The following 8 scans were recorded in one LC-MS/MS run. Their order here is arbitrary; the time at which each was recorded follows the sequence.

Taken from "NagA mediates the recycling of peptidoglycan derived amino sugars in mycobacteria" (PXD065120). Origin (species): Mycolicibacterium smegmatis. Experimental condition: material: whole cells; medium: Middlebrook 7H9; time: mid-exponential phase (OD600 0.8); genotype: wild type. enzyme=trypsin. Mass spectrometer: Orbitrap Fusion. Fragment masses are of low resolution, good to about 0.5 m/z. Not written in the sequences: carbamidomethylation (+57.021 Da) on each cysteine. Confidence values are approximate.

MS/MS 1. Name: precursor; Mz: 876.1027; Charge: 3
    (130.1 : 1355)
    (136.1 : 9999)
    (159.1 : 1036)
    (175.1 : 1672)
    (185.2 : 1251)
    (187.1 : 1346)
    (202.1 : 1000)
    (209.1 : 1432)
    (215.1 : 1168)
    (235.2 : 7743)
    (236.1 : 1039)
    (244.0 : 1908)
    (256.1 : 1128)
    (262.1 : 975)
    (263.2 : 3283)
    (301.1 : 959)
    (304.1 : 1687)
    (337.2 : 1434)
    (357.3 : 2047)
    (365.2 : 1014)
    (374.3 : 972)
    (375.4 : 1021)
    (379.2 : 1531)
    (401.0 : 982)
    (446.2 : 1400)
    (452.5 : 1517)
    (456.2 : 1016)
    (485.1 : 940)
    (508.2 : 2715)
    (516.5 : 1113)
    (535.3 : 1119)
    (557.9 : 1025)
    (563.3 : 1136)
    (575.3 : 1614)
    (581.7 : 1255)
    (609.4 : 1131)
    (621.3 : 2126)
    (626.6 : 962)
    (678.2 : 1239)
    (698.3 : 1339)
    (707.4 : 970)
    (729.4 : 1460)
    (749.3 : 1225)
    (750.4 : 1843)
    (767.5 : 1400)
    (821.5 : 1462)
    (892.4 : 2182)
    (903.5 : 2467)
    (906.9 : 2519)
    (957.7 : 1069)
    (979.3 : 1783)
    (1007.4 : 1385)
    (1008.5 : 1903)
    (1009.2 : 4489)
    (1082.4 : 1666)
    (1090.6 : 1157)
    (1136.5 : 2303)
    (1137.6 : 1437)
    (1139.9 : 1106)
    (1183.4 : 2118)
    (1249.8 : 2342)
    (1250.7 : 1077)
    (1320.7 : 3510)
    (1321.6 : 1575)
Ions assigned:
* 136.1 = immonium Y
* 175.1 = y1
* 215.1 = y2-NH3
* 235.2 = a2
* 263.2 = b2
* 379.2 = y3
* 446.2 = b4-H2O
* 508.2 = y4
* 621.3 = y5
* 729.4 = y13²⁺
* 750.4 = y6
* 821.5 = y15²⁺ or y7
* 892.4 = y8
* 903.5 = b17²⁺
* 1007.4 = y9
* 1008.5 = y19²⁺
* 1136.5 = y10
* 1137.6 = y10 isotope
* 1320.7 = y12
* 1321.6 = y12 isotope
Top hit: VYSNFGFGLLAHAIEDAAEIEFGR (confident)
tR = 110.6 min

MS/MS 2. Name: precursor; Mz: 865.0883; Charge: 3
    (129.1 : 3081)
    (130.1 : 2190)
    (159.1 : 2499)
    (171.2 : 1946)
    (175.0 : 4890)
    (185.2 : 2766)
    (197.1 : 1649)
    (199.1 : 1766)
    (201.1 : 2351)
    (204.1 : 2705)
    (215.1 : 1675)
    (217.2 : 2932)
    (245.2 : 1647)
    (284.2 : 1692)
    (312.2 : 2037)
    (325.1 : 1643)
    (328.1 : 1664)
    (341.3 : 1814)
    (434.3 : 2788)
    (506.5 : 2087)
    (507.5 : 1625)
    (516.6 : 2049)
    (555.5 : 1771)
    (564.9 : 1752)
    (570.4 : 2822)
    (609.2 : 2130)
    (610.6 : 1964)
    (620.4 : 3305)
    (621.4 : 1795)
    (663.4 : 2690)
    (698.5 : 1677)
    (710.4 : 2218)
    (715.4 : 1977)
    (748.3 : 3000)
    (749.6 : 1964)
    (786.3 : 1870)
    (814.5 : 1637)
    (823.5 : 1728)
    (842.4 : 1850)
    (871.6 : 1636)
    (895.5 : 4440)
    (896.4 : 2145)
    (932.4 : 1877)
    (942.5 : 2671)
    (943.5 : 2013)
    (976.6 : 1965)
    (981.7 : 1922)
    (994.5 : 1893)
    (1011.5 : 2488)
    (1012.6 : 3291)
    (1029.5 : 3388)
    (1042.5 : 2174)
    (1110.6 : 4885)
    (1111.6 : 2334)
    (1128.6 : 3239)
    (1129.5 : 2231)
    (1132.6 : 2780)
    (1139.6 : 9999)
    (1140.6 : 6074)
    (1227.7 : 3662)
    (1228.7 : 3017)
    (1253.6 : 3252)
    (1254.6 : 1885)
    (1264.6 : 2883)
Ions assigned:
* 159.1 = immonium W
* 175.0 = y1
* 197.1 = b2-H2O
* 215.1 = b2
* 284.2 = b3-H2O
* 434.3 = y4
* 564.9 = b11²⁺
* 570.4 = y9²⁺
* 609.2 = b6
* 620.4 = y5
* 621.4 = y5 isotope
* 710.4 = b7
* 748.3 = y6
* 823.5 = b8-H2O
* 895.5 = y7
* 896.4 = y7 isotope
* 942.5 = b9 or y16²⁺
* 1011.5 = b10-H2O
* 1029.5 = b10
* 1042.5 = y8
* 1110.6 = b11-H2O
* 1111.6 = b11-H2O isotope
* 1128.6 = b11
* 1129.5 = b11 isotope
* 1139.6 = y9
* 1140.6 = y9 isotope
* 1227.7 = b12
* 1228.7 = b12 isotope
* 1253.6 = y10
* 1254.6 = y10 isotope
Top hit: VDSLGHTMTSVVINPFFQWGSDR (confident)
tR = 103.7 min

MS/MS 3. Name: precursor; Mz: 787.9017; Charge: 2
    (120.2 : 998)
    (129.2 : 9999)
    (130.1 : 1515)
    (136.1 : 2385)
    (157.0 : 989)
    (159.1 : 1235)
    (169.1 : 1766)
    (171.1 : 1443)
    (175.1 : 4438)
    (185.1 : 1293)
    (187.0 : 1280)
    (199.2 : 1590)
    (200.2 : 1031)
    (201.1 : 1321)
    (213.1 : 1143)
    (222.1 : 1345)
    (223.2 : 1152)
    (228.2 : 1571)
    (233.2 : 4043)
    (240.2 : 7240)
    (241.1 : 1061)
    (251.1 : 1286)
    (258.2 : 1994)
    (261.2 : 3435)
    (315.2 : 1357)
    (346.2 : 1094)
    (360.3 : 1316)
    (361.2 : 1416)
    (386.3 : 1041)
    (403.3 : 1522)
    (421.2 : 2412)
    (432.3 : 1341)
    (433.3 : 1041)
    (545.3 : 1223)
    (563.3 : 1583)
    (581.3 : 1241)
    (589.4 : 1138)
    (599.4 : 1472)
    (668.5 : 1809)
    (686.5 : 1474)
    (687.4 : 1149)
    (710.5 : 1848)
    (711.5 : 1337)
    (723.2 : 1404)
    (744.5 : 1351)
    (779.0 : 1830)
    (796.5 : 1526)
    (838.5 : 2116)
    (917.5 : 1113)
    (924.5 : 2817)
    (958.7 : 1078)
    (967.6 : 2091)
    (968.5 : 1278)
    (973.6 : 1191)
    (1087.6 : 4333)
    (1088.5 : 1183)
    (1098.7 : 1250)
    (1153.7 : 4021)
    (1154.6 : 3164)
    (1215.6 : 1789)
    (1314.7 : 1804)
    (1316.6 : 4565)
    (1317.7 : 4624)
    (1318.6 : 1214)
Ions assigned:
* 136.1 = immonium Y
* 175.1 = y1
* 233.2 = a2
* 261.2 = b2
* 360.3 = b3
* 563.3 = y5-H2O
* 581.3 = y5
* 668.5 = y6
* 779.0 = parent-H2O²⁺
* 796.5 = y7
* 924.5 = y8
* 1087.6 = y9
* 1088.5 = y9 isotope
* 1215.6 = y10
* 1314.7 = y11
Top hit: FIVQYQQSYSGVR (confident)
tR = 55.5 min

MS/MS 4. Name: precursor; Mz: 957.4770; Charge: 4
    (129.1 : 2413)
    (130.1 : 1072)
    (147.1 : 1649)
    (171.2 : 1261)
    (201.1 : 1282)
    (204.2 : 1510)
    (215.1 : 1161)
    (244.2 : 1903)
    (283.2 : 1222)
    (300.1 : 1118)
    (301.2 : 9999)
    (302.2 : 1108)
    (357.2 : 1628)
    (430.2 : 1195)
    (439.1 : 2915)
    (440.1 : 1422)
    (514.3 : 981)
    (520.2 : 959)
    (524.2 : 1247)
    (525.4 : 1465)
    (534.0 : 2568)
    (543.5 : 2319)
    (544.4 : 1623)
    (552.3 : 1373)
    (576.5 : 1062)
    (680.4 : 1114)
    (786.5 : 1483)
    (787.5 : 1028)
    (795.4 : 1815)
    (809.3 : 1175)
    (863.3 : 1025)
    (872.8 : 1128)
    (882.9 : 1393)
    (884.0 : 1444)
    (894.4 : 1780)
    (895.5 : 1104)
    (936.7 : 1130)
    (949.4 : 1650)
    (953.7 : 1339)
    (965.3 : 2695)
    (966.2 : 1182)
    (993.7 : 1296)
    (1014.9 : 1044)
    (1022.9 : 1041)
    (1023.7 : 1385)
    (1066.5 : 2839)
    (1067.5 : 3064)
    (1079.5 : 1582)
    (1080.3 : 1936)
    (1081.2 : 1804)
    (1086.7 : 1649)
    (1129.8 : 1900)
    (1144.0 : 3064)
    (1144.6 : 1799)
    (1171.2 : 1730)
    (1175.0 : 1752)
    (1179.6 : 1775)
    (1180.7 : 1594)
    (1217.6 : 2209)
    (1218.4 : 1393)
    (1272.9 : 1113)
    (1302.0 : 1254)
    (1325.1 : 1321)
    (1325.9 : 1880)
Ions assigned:
* 129.1 = y1-H2O
* 147.1 = y1
* 204.2 = y2
* 301.2 = y3
* 430.2 = y4
* 439.1 = b3
* 525.4 = y5-H2O
* 534.0 = b9²⁺
* 543.5 = y5
* 552.3 = b4
* 680.4 = b5
* 786.5 = y7
* 795.4 = b6
* 894.4 = b7
* 895.5 = b7 isotope
* 949.4 = y8
* 965.3 = y16²⁺
* 1022.9 = y17²⁺
* 1066.5 = b9
* 1079.5 = y18²⁺
* 1086.7 = y9
* 1144.0 = y19²⁺
* 1175.0 = b20²⁺
* 1179.6 = b10
* 1180.7 = b10 isotope
Top hit: WDHIQDVGDISQFELDAIKHFFVHYKDLEPGK (confident)
tR = 102.9 min

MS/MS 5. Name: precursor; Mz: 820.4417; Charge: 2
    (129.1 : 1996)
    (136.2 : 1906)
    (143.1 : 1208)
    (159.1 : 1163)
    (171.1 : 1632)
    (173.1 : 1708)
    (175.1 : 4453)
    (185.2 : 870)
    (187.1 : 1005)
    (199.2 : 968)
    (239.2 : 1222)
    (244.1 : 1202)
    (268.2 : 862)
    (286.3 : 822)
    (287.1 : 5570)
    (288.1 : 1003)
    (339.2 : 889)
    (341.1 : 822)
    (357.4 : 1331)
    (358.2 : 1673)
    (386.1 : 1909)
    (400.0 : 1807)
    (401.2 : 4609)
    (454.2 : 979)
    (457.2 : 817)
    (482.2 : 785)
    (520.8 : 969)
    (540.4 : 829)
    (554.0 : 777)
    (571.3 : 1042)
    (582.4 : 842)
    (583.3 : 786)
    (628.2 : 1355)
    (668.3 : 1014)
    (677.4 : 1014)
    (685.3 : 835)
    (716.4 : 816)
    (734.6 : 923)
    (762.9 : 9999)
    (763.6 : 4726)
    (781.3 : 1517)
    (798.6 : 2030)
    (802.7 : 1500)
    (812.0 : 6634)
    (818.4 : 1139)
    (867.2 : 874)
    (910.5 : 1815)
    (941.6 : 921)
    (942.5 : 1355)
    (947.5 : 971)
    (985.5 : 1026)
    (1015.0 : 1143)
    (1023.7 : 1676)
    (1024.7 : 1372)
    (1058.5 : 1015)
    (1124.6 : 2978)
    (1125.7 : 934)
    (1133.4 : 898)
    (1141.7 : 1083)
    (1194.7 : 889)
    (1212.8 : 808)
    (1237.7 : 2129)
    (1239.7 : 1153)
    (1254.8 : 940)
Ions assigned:
* 173.1 = b2
* 175.1 = y1
* 287.1 = b3
* 358.2 = a4
* 386.1 = b4
* 401.2 = y3
* 482.2 = b5-NH3
* 520.8 = y8²⁺
* 571.3 = y9²⁺
* 628.2 = y10²⁺
* 668.3 = y5-NH3
* 677.4 = y11²⁺
* 685.3 = y5
* 734.6 = y12²⁺
* 762.9 = y13²⁺
* 798.6 = y6
* 910.5 = y7-NH3
* 1124.6 = y9-NH3
* 1125.7 = y9-NH3 isotope
* 1141.7 = y9
* 1237.7 = y10-NH3
* 1239.7 = b11
* 1254.8 = y10
Top hit: DGNVLTLELQRPER (confident)
tR = 58.3 min

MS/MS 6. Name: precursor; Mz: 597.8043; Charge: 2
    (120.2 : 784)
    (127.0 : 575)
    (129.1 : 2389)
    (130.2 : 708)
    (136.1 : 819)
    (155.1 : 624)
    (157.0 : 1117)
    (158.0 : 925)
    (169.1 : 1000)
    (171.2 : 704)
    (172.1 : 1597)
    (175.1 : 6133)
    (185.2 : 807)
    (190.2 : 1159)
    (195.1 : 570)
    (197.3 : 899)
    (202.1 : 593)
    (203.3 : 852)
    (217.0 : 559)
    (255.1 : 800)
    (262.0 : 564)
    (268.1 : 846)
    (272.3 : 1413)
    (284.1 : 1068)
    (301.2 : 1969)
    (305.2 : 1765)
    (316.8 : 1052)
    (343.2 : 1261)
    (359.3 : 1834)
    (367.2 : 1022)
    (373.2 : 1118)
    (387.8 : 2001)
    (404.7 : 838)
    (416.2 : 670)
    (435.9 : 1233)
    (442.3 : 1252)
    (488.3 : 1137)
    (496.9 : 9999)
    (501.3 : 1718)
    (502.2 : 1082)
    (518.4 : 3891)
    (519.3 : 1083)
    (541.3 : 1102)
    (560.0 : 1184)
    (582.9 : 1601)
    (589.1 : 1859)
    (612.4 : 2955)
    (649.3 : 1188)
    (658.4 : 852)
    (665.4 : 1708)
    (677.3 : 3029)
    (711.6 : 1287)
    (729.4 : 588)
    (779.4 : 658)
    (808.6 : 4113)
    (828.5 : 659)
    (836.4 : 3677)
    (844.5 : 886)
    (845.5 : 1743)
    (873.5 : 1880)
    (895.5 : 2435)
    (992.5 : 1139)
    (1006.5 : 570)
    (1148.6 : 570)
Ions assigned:
* 120.2 = immonium F
* 175.1 = a2 or y1
* 305.2 = y2-NH3
* 359.3 = b3
* 387.8 = b7²⁺
* 416.2 = b4
* 496.9 = y8²⁺
* 518.4 = y4
* 519.3 = y4 isotope
* 589.1 = parent-H2O²⁺
* 649.3 = a6
* 665.4 = y5
* 677.3 = b6
* 779.4 = y6
* 836.4 = y7
* 845.5 = a8
* 873.5 = b8
* 992.5 = y8
Top hit: SDRGNFPVFR (confident)
tR = 37.4 min

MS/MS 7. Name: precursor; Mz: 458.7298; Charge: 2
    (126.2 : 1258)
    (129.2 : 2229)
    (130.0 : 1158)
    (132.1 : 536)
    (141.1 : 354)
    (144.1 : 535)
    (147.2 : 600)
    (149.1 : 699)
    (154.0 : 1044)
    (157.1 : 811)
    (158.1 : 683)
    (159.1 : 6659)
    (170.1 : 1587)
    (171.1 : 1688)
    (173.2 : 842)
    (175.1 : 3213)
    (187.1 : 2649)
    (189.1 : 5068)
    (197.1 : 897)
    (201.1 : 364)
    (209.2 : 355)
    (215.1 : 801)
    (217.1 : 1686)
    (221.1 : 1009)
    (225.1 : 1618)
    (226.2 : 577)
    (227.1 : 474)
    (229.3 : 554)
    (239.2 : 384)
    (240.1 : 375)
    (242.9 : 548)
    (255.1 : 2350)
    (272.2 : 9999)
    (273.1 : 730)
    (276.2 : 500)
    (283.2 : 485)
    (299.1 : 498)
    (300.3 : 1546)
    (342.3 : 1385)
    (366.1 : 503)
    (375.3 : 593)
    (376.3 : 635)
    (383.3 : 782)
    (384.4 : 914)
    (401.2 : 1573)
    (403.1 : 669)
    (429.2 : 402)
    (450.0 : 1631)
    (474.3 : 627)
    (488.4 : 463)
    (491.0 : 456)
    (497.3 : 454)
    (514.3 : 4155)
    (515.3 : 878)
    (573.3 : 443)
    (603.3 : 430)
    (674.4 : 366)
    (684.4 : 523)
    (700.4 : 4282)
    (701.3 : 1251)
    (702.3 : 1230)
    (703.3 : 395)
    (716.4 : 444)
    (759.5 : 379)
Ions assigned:
* 157.1 = y1-H2O
* 159.1 = immonium W
* 175.1 = y1
* 189.1 = a2
* 217.1 = b2
* 255.1 = y2-NH3
* 272.2 = y2
* 383.3 = y3-H2O
* 401.2 = y3
* 403.1 = b3
* 450.0 = parent-H2O²⁺
* 497.3 = y4-NH3
* 514.3 = y4
* 515.3 = y4 isotope
* 700.4 = y5
* 701.3 = y5 isotope
Top hit: SEWLEPR (confident)
tR = 39.3 min

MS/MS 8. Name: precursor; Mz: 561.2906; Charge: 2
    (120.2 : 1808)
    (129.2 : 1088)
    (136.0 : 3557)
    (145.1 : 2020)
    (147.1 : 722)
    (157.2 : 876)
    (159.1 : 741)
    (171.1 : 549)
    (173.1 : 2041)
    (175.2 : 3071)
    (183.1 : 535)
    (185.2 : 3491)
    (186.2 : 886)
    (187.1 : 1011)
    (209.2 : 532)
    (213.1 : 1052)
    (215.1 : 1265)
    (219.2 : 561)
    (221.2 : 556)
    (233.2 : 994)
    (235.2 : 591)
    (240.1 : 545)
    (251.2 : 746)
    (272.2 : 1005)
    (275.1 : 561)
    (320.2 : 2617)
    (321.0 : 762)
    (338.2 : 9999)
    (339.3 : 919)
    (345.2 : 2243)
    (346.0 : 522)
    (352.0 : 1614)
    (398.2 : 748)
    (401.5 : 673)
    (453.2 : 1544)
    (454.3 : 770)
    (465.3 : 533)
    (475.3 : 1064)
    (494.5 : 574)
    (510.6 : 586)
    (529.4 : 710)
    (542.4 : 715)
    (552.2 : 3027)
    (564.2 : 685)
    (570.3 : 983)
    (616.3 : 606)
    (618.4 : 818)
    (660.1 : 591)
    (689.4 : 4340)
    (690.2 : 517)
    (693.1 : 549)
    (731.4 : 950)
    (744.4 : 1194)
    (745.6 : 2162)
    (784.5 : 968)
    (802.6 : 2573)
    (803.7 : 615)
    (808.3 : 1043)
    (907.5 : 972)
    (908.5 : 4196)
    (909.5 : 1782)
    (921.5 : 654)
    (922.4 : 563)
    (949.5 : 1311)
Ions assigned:
* 120.2 = immonium F
* 136.0 = immonium Y
* 145.1 = a2
* 157.2 = y1-H2O
* 173.1 = b2
* 175.2 = y1
* 320.2 = b3
* 338.2 = y2
* 345.2 = y5²⁺
* 453.2 = y3
* 475.3 = y7²⁺
* 542.4 = a5
* 570.3 = b5
* 689.4 = y5
* 690.2 = y5 isotope
* 784.5 = b7
* 802.6 = y6
* 803.7 = y6 isotope
* 949.5 = y7
Top hit: TAFLHVDYR (confident)
tR = 40.3 min